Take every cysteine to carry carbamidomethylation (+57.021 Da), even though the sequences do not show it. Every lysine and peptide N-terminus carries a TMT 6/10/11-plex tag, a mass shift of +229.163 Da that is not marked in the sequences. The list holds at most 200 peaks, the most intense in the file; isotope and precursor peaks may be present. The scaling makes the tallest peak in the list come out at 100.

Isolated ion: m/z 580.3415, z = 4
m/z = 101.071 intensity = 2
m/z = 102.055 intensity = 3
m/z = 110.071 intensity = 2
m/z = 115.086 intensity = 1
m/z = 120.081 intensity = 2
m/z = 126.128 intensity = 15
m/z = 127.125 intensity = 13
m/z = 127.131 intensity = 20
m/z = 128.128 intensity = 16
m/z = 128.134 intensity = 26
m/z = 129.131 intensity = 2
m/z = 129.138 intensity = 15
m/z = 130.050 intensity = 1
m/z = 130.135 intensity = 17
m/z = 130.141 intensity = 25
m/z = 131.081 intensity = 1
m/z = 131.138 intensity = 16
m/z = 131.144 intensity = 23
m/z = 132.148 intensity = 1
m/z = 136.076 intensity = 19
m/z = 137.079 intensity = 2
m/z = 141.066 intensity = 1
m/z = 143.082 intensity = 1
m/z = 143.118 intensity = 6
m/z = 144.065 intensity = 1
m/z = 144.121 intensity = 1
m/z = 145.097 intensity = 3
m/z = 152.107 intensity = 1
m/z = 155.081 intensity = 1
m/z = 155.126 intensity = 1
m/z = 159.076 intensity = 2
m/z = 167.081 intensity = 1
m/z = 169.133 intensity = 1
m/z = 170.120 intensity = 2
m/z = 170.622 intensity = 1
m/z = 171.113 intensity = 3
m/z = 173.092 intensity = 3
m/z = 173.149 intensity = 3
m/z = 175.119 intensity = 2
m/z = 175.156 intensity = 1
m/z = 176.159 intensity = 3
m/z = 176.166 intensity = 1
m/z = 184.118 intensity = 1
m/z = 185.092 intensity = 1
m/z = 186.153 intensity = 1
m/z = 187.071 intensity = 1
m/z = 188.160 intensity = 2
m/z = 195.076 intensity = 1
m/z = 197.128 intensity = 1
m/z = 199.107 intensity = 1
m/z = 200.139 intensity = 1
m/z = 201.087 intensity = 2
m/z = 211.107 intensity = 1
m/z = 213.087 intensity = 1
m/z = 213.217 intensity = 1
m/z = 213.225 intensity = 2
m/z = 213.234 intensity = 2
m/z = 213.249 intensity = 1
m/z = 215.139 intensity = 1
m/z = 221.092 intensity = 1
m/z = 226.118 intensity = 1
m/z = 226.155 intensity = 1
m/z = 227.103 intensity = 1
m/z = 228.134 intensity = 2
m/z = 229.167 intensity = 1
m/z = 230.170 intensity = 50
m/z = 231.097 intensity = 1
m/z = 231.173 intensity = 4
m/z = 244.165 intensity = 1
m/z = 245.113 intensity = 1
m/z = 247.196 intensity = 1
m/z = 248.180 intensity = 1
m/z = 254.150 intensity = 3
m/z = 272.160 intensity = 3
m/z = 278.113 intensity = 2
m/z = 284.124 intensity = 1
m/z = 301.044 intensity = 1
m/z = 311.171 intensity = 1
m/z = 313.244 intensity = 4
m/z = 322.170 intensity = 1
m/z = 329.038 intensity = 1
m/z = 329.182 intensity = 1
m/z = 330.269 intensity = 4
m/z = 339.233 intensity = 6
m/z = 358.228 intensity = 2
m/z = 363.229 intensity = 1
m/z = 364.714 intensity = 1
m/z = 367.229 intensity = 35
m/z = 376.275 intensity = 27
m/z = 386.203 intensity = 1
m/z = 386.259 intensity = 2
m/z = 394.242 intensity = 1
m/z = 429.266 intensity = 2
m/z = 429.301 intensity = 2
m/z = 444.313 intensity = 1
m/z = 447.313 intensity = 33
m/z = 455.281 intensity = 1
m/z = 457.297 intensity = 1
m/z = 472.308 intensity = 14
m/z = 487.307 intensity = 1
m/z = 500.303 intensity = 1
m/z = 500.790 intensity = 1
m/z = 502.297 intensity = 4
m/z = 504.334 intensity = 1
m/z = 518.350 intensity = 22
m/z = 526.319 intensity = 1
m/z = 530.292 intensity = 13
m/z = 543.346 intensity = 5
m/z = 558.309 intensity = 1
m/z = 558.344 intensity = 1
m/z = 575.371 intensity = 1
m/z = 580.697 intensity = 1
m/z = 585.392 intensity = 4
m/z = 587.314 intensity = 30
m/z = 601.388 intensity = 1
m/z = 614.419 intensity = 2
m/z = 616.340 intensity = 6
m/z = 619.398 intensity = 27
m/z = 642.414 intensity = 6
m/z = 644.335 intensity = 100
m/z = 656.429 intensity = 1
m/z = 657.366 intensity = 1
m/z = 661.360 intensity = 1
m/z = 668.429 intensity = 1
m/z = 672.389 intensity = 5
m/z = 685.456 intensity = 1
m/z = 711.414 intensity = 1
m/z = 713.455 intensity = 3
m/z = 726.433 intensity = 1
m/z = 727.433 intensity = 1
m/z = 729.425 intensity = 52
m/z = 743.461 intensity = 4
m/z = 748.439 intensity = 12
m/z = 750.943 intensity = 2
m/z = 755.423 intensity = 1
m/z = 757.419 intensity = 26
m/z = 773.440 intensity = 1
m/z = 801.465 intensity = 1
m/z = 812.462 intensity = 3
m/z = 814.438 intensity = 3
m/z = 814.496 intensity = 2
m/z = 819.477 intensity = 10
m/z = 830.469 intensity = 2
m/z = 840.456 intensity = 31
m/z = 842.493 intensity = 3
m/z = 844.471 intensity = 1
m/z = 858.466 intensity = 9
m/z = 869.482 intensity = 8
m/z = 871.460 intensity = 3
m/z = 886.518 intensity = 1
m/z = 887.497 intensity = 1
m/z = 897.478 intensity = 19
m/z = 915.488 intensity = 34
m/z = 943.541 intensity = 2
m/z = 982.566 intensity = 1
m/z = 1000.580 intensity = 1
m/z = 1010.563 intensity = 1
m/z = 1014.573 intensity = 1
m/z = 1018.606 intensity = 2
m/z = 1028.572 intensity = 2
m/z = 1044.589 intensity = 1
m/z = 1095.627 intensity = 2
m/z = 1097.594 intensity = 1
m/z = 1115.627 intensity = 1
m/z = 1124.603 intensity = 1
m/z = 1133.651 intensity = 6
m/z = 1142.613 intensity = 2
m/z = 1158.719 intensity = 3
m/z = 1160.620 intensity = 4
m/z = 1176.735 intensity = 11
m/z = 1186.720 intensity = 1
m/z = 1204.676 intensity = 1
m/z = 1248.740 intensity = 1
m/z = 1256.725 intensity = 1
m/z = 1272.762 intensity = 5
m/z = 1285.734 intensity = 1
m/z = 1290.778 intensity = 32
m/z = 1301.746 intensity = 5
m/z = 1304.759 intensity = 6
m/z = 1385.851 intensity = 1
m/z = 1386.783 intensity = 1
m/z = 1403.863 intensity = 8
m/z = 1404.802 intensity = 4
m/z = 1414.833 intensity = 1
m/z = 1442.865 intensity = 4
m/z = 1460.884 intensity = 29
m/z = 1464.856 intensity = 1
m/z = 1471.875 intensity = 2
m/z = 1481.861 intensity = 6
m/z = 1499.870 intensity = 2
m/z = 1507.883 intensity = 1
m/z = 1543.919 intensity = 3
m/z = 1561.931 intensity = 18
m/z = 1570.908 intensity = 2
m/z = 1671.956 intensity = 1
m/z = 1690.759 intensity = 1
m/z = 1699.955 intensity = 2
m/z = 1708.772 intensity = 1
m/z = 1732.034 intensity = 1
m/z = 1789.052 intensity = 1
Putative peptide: HYGGLTGLNKAETAAK
Probability correct: 99%
Could also be: none in contention
Modifications: only the fixed ones
Formula: C95[13C]12H175N24[15N]3O29
Calculated monoisotopic mass: 2317.3363 Da
Precursor error: +0.3 ppm
Bond coverage: 15 of 15
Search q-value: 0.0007
Observed mass: 2317.337 Da
Stretches of unproven order: none
Peak annotations:
102.055: Imm-E
110.071: Imm-H
115.086: internal-AA-28
126.128: reporter
127.125: reporter
127.131: reporter
128.128: reporter
128.134: reporter
129.131: reporter
129.138: reporter
130.135: reporter
130.141: reporter
131.081: internal-TG-28
131.138: reporter
131.144: reporter
132.148: reporter 13C
136.076: Imm-Y
137.079: Imm-Y 13C
141.066: internal-TG-18
143.082: internal-AA
143.118: internal-GL-28
144.121: internal-GL-28 13C
145.097: internal-TA-28
155.081: internal-TA-18
159.076: internal-TG
171.113: internal-GL
173.092: internal-TA
184.118: b1^2
197.128: internal-LT-18
200.139: internal-LN-28
201.087: internal-AE
213.087: internal-ET-18
215.139: internal-LT
221.092: internal-YG
228.134: internal-LN
230.170: cleaved tag
231.097: internal-ET
231.173: cleaved tag 13C
254.150: internal-GLT-18
272.160: internal-GLT
278.113: internal-YGG
329.182: internal-GGLT
339.233: a1
367.229: b1
376.275: y1
386.203: internal-TGLN
429.301: y2-18
444.313: internal-NK-28
447.313: y2
472.308: internal-NK
502.297: a2
518.350: y3
530.292: b2
543.346: internal-NKA
558.344: internal-KAE
585.392: internal-LNK
587.314: b3
601.388: y4-18
616.340: a4
619.398: y4
642.414: internal-GLNK
644.335: b4
656.429: internal-LNKA
672.389: internal-NKAE
729.425: a5
748.439: y5
757.419: b5
801.465: y6-18
819.477: y6
830.469: a6
840.456: b6-18
858.466: b6
886.518: y14-17^2
887.497: a7
897.478: b7-18
915.488: b7
1000.580: a8
1010.563: b8-18
1028.572: b8
1124.603: b9-18
1142.613: b9
1158.719: y7-18
1176.735: y7
1272.762: y8-18
1290.778: y8
1385.851: y9-18
1403.863: y9
1442.865: y10-18
1460.884: y10
1471.875: a10
1481.861: b10-18
1499.870: b10
1543.919: y11-18
1561.931: y11
1570.908: b11
1671.956: a12
1699.955: b12
1732.034: y13
1789.052: y14

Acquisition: The origin of the sample is Homo sapiens. Sample details: material: esophageal biopsy; multiplexed: Barrett's esophagus, paired adjacent normal and non-Barrett's control biopsies. Protein cleavage by trypsin. MS instrument: Q Exactive HF-X. These are deconvoluted peaks, so an ion of higher charge, the precursor included, can appear at its 1+ m/z.